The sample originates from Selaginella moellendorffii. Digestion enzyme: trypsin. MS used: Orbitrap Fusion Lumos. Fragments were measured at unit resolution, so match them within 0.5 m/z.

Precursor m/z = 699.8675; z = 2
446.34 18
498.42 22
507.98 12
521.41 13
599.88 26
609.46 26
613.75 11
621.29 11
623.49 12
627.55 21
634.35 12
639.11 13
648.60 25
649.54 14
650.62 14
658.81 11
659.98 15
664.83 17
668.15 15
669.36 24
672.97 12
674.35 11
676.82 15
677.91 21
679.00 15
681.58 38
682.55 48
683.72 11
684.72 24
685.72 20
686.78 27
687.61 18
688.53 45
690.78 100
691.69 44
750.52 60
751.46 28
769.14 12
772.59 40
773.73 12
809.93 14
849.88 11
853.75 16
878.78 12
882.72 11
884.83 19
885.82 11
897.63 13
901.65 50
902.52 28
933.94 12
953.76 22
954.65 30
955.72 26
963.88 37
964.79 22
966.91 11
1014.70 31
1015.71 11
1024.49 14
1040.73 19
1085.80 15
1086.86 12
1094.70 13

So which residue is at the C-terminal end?
R = arginine.

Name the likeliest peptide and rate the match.
AELALEYYSALR
Assignment confidence: 0.99
Not ruled out: none close

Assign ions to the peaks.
{"446.34": "y4", "772.59": "y6", "901.65": "y7", "1014.70": "y8", "507.98": "y8++", "1085.80": "y9", "498.42": "b5", "627.55": "b6", "1040.73": "b9", "609.46": "y5 or b6-H2O", "690.78": "precursor-H2O++", "773.73": "y6 isotope", "902.52": "y7 isotope", "1015.71": "y8 isotope", "1086.86": "y9 isotope"}

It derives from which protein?
DDE Tnp4 domain-containing protein (SELMODRAFT_432572, D8TGE9), residues 16 to 27 (shared; other genes: 6).

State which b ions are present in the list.
b5, b6 and b9.

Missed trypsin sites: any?
Zero.